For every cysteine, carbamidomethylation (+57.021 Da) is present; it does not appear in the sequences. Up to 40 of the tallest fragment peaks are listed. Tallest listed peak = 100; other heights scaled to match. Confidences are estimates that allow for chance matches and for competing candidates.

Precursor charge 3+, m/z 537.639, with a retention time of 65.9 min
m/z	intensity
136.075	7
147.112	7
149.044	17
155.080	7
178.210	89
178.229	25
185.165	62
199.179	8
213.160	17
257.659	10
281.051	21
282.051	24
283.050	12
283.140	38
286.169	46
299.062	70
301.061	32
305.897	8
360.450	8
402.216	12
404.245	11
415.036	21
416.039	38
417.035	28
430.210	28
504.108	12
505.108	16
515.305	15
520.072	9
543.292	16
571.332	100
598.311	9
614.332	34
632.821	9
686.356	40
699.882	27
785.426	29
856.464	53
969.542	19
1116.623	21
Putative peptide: IVPGQFLAVDPK[+114.0429]GR [secure]
PTMs: a diglycine remnant of ubiquitin on K12 | Monoisotopic mass: 1609.8940 Da | Backbone bonds with an ion: 7 of 13 | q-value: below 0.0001 | Organism: Homo sapiens
Explained peaks: 155.080 [internal-PG], 185.165 [a2], 213.160 [b2], 283.140 [internal-PGQ], 286.169 [y4++], 430.210 [internal-PGQF], 543.292 [internal-PGQFL], 571.332 [y4], 614.332 [y10-NH3++], 686.356 [y5], 699.882 [y12++], 785.426 [y6], 856.464 [y7], 969.542 [y8], 1116.623 [y9]

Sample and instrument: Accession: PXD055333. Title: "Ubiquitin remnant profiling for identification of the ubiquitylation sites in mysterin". The sample was sourced from Homo sapiens. Experimental condition: strain: HEK293T; material: cells; genotype: mysterin RING finger mutant (H4014N) overexpression; extract: K-ε-GG ubiquitin remnant peptide enrichment. Digestion protease: trypsin. Setup: Orbitrap Fusion Lumos, HCD.